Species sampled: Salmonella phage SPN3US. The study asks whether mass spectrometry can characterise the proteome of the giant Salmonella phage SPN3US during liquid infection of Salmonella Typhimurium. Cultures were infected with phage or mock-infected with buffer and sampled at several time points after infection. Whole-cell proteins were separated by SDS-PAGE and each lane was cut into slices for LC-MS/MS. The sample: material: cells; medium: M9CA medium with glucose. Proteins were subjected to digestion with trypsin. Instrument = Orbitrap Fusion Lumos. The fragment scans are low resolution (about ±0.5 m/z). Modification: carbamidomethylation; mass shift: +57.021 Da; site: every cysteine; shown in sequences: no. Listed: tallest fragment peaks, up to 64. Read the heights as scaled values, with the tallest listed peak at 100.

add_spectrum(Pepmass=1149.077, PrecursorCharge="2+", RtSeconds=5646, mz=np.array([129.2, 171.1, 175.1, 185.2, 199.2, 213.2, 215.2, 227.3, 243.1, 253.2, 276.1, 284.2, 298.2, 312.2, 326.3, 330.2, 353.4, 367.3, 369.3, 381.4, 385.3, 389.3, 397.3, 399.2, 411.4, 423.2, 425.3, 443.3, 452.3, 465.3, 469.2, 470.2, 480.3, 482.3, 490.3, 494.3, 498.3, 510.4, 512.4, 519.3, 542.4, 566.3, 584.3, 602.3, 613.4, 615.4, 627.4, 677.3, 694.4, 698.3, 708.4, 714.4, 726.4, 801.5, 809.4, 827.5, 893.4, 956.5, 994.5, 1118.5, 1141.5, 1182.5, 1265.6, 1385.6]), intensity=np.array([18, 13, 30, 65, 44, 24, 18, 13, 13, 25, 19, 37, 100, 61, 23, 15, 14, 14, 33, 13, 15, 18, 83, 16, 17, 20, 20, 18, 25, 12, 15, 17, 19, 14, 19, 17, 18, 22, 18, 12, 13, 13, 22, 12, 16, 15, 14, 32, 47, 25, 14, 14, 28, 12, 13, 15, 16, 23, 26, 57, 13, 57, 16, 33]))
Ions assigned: 175.1 [y1+ +R]; 276.1 [y2+ +T]; 389.3 [y3+ +L]; 490.3 [y4+ +T]; 694.4 [y6+ +GF]; 809.4 [y7+ +D]; 956.5 [y8+ +M(+15.99)]; 1182.5 [y10+ +PE]; 185.2 [b2+ +IA]; 298.2 [b3+ +L]; 397.3 [b4+ +V]; 510.4 [b5+ +L]; 726.4 [b7+ +TD]; 677.3 [y6-NH3+]; 708.4 [b7-H2O+]; 369.3 [a4+]; 482.3 [a5+]
What it could be:
1) IALVLTDLEM(+15.99)PEM(+15.99)DGFTLTR (very high)
Modifications: oxidation on M10 and oxidation on M13
Chemical formula: C100H165N23O34S2
Theoretical neutral mass: 2296.1331 Da
Bond coverage: 13 of 19
Neutral mass: 2296.139 Da
Residues whose order the peaks leave open: I1-A2, T6-D7, L8-M10, P11-E12, G15-F16